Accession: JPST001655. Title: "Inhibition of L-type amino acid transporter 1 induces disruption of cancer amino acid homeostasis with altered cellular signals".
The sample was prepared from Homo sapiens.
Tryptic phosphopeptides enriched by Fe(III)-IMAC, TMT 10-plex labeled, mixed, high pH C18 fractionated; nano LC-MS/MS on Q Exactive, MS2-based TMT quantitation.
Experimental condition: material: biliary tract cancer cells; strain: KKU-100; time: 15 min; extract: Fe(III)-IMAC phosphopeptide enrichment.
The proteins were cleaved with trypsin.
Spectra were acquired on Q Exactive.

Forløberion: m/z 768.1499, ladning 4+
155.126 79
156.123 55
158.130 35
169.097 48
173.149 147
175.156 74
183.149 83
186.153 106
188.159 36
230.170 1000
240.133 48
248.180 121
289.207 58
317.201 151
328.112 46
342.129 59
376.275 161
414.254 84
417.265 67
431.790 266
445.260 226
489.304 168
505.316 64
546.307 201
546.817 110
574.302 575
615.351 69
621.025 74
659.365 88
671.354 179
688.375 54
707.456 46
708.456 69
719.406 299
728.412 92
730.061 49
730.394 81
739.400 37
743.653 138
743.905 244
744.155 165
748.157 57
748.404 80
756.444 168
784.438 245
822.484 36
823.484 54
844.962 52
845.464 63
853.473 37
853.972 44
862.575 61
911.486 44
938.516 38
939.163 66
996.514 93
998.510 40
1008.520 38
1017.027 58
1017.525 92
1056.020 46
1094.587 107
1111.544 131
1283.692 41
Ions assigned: 376.275 y1; 505.316 y2; 862.575 y3; 431.790 y3^2; 489.304 y4^2; 546.817 y5^2; 317.201 b1; 445.260 b2; 574.302 b3; 671.354 b4; 784.438 b5; 996.514 b7; 1111.544 b8; 688.375 y8-H3PO4^2; 1094.587 y13-H3PO4^2; 289.207 a1; 417.265 a2; 546.307 a3; 756.444 a5; 743.653 p-H3PO4^4; 328.112 internal PDD; 230.170 whole tag; 743.905 p-H3PO4^4+i; 744.155 p-H3PO4^4+2i
Suggested sequence: (+229.16)-SQEPIPDDQK(+229.16)VS(+79.97)DDDK(+229.16)EK(+229.16)
Confidence: 99%
Calculated monoisotopic mass: 3068.5726 Da
Precursor mass error: -0.7 ppm
Share of listed intensity explained: 63%
Backbone bonds with an ion: 12 of 17
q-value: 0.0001
Protein: Protein LYRIC (MTDH, Q86UE4)
Observed mass: 3068.570 Da
Residues whose order the peaks leave open: P6-D7, Q9-D13